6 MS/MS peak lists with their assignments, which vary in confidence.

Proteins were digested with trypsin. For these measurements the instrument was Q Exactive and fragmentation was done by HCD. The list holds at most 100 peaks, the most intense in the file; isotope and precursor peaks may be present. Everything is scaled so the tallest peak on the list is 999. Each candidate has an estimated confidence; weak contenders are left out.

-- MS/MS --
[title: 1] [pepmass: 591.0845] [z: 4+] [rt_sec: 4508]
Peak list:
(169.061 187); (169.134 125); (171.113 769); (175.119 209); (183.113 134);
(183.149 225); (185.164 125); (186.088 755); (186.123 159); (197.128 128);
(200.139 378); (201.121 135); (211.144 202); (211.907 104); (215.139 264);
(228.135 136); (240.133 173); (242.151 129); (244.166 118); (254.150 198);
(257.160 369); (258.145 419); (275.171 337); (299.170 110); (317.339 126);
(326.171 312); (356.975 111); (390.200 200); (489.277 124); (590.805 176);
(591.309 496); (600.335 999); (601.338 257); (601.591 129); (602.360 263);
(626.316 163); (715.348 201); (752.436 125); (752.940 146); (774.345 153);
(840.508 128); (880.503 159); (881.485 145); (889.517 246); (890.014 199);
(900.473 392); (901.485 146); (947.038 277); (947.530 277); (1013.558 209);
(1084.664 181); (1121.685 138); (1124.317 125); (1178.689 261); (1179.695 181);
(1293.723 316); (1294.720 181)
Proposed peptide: AVANIN[Deamidated]GPIRDLLLGKDPIDQK
Reliability: 0.80
Other candidates: AVAN[Deamidated]INGPIRDLLLGKDPIDQK, 0.05
Assigned peaks (first sequence): y5 600.335; b2 171.113; y2-17 258.145; y8 900.473; y2-18 257.160; y2 275.171; internal-DPI 326.171; y17(2+) 947.038; y5 iso1 601.338; y16(2+) 889.517; y9 1013.558; y6 715.348; y3 390.200; y16(2+) iso1 890.014; y16-18(2+) 880.503; b17(2+) 881.485; b3 242.151; internal-ANI 299.170

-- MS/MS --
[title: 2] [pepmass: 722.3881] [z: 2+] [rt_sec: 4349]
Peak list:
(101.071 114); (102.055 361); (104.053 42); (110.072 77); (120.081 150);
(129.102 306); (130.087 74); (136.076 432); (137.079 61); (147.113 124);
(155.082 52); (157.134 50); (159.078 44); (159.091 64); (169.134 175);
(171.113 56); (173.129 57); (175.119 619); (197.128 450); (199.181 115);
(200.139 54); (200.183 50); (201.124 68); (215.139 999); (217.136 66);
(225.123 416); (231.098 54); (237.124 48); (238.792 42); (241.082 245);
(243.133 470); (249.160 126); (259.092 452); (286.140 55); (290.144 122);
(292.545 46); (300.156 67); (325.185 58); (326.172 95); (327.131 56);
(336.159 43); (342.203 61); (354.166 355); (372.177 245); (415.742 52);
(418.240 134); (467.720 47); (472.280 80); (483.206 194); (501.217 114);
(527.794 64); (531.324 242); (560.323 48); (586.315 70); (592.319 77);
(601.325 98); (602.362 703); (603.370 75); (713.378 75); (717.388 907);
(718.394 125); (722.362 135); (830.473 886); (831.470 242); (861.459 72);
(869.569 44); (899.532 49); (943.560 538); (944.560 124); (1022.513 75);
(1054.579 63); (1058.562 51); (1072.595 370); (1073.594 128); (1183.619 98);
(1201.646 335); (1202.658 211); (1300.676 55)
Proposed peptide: no reliable match

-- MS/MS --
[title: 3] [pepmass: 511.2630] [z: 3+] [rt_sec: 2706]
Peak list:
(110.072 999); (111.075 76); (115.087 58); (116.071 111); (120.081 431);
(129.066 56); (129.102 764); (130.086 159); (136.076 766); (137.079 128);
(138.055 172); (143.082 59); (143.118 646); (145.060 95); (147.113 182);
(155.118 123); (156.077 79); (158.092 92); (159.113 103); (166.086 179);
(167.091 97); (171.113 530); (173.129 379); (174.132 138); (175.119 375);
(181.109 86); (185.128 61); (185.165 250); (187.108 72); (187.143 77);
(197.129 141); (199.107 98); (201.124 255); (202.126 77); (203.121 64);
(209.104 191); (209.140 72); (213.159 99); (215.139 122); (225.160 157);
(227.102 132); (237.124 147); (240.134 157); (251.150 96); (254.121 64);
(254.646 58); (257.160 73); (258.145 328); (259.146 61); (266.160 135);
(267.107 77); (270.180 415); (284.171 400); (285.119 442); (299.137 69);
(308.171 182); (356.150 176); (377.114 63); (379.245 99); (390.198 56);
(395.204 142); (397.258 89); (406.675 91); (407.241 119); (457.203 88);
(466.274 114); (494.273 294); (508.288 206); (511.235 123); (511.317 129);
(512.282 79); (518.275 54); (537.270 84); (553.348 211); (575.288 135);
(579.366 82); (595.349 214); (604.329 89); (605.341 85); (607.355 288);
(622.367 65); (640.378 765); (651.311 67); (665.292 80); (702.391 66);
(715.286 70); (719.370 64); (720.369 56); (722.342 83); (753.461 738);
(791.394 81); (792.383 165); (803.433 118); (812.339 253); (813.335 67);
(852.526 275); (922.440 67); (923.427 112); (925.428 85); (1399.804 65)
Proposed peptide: LSVAHVLPQ[Deamidated]ETAHE
Reliability: 0.98
Other candidates: none
Modified residues: deamidation on Q9 | Theoretical neutral mass: 1530.7678 Da | Bonds covered: 8 of 13 | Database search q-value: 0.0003
Assigned peaks: immonium H 110.072; y2 285.119; a2 173.129; internal-SVA 258.145; b6 607.355; b2 201.124; y7 812.339; b5 508.288; internal-VAH 308.171; y3 356.150; internal-SVA-18 240.134; internal-SVAH 395.204; internal-VAHV 407.241; y7(2+) 406.675; y4 457.203; y8 925.428; internal-PQ[Deamidated]ETAH 665.292; b2 iso1 202.126; y2-18 267.107; immonium H iso1 111.075; y6 715.286; y7 iso1 813.335; internal-SVA iso1 259.146; b5(2+) 254.646

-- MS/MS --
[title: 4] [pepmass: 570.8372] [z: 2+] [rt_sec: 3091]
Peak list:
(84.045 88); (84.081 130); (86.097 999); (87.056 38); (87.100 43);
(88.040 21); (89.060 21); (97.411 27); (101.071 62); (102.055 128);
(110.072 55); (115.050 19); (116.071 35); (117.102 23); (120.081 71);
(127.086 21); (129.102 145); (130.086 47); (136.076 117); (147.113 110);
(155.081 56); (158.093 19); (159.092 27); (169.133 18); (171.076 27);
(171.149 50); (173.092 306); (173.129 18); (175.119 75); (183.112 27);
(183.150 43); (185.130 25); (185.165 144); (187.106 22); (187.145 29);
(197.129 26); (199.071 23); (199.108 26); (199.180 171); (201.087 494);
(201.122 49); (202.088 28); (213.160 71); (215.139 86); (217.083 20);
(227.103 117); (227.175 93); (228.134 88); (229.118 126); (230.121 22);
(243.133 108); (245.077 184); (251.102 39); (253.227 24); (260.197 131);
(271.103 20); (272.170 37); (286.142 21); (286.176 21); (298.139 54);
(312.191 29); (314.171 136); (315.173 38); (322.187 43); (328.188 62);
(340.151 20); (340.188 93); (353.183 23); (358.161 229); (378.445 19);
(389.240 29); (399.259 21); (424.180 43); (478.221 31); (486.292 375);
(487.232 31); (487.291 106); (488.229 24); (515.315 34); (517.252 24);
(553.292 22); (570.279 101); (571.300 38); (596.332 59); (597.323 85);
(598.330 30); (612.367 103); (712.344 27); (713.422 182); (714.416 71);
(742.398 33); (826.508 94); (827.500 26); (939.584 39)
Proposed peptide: IAELLNPELK as its M+1 isotope
Reliability: 0.99
Other candidates: none
Modified residues: none | Theoretical neutral mass: 1138.6598 Da | Bonds covered: 7 of 9 | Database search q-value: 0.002
Assigned peaks: immonium L/I 86.097; y4 486.292; y6 713.422; y1-18 129.102; b3 314.171; y2 260.197; immonium K-17 84.081; immonium E 102.055; y1 147.113; y4 iso1 487.291; y7 826.508; internal-PEL 340.188; immonium E-18 84.045; y1-17 130.086; immonium L/I iso1 87.100; b3 iso1 315.173; immonium N 87.056; y3 389.240; b2 185.130; a3 286.176

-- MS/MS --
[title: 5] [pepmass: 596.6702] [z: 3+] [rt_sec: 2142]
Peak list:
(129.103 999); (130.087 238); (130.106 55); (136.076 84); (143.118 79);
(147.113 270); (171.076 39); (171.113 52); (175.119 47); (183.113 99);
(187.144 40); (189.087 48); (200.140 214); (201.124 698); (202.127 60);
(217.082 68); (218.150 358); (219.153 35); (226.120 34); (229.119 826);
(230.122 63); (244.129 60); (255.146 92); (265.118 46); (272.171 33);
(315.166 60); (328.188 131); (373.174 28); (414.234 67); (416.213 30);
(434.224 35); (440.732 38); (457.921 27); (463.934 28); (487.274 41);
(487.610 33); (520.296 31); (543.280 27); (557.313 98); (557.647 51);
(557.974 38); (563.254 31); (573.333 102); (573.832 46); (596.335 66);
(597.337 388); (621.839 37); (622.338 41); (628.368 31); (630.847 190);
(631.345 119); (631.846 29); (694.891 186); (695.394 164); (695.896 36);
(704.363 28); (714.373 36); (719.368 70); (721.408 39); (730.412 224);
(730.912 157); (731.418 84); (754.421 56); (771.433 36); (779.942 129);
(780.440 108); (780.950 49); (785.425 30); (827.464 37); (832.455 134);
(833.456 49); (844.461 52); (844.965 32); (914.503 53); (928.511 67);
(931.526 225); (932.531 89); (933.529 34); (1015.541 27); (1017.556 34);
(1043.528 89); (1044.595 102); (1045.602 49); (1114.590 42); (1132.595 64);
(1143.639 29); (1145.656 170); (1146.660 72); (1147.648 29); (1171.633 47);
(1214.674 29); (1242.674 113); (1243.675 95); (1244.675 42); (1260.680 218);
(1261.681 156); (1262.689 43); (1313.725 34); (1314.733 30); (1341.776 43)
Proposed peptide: VEVAKDTIVLRESEAK as its M+1 isotope
Reliability: 0.99
Other candidates: none
Modified residues: none | Theoretical neutral mass: 1785.9836 Da | Bonds covered: 13 of 15 | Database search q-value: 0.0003
Assigned peaks: y1-18 129.103; b2 229.119; a2 201.124; y2 218.150; y1 147.113; y1-17 130.087; y8 931.526; y13(2+) 730.412; y11 1260.680; y2-18 200.140; y11(2+) 630.847; y12(2+) 694.891; y10 1145.656; y12(2+) iso1 695.394; y13(2+) iso1 730.912; y11 iso1 1261.681; y7 832.455; b3 328.188; y14(2+) 779.942; y11(2+) iso1 631.345; y11-18 1242.674; y14(2+) iso1 780.440; y9 1044.595; y10(2+) 573.333; y11-18 iso1 1243.675; y8 iso1 932.531; y13(2+) iso2 731.418; internal-VA-28 143.118; y10 iso1 1146.660; y6 719.368; internal-DT 217.082; internal-VAKD 414.234; parent(3+) 596.335; b2 iso1 230.122; internal-AKD 315.166; internal-KD 244.129; a2 iso1 202.127; y1-18 iso1 130.106; y8-17 914.503; internal-VA 171.113; y15(2+) 844.461; y7 iso1 833.456; y9 iso1 1045.602; internal-DT-28 189.087; y10(2+) iso1 573.832; y11 iso2 1262.689; y11-18 iso2 1244.675; y11-17(2+) 622.338; y13(3+) 487.274; y13-18(2+) 721.408; y11-18(2+) 621.839; y14-17(2+) 771.433; y12(2+) iso2 695.896; y2 iso1 219.153; y4 434.224; y8 iso2 933.529; y13(3+) iso1 487.610; y15(2+) iso1 844.965; y14(3+) 520.296; y4-18 416.213; b14(2+) 785.425; y11(2+) iso2 631.846

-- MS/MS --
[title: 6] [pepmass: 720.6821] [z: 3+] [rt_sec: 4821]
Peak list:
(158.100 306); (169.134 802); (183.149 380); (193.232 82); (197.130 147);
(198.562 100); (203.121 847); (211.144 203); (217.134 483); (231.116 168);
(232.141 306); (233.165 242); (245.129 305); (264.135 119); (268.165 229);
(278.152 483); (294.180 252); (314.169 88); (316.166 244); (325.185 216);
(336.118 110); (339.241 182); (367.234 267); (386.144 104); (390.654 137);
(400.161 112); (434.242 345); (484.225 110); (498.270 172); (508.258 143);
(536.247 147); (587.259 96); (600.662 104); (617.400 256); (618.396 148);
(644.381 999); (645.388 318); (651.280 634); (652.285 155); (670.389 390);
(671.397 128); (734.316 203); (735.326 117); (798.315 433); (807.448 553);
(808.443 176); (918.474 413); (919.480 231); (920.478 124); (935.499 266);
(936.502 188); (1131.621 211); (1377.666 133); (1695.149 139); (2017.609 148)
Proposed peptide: MVPFAGYDM[Oxidation]PVQYPLGVMK as its M+1 isotope
Reliability: 0.85
Other candidates: none
Modified residues: oxidation on M9 | Theoretical neutral mass: 2158.0301 Da | Bonds covered: 7 of 18 | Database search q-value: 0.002
Assigned peaks: y6 644.381; a2 203.121; internal-PFAGYD 651.280; y7 807.448; y2 278.152; y8-17 918.474; y4 434.242; y6 iso1 645.388; internal-PLGV 367.234; y8 935.499; internal-PFA 316.166; y8-17 iso1 919.480; internal-PLG 268.165; internal-PVQ 325.185; y10 1131.621; y8 iso1 936.502; internal-PLGVM 498.270; b2 231.116; internal-PFAGYD iso1 652.285; internal-PFAGY 536.247; y8-17 iso2 920.478; internal-GYD 336.118